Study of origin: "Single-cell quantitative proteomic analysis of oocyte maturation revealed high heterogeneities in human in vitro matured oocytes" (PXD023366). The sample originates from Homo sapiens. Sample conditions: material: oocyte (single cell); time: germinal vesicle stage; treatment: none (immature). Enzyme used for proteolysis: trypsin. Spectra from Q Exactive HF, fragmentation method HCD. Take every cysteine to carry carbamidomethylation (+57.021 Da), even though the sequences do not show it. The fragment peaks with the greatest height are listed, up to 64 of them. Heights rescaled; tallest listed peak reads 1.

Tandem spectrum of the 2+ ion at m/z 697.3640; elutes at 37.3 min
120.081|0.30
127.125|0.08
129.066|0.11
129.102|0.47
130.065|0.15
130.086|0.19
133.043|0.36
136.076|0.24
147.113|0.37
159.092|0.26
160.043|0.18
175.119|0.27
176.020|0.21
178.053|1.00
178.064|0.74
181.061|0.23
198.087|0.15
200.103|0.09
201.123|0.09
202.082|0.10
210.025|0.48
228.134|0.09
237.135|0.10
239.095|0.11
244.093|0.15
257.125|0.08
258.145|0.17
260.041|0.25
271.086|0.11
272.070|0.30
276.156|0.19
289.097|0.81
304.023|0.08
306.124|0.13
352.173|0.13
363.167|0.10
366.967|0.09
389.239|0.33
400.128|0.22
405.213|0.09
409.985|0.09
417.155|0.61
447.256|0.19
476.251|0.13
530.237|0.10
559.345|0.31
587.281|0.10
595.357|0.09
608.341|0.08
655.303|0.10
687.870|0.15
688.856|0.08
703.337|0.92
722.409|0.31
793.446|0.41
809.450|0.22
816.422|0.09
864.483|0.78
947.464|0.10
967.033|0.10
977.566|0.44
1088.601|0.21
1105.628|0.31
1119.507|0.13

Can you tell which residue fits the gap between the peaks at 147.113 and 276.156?
The two peaks differ by 129.043; this matches glutamate (E), residue mass 129.043.

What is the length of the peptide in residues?
12 residues in total.

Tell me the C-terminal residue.
K (lysine).

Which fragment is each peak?
- 147.11: y1
- 276.16: y2
- 389.24: y3
- 559.35: y5
- 722.41: y6
- 793.45: y7
- 864.48: y8
- 977.57: y9
- 1105.63: y10
- 289.10: b2
- 417.16: b3
- 530.24: b4
- 129.10: y1-18
- 130.09: y1-17
- 258.15: y2-18
- 1088.60: y10-17
- 608.34: y11-18^2+
- 271.09: b2-18
- 272.07: b2-17
- 400.13: b3-17
- 133.04: a1
- 257.13: internal QQ
- 363.17: internal AAYG
- 405.21: internal AYGI
- 136.08: immonium Y

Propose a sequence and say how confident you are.
* CQQLAAYGILEK, probability 99%

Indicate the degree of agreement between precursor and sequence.
The error is +4.5 ppm relative to the theoretical m/z of 697.3608.

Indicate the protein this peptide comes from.
COP9 signalosome complex subunit 4 (COPS4, Q9BT78), residues 255 to 266.

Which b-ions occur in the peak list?
b2, b3 and b4.

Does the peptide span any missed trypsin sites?
None present.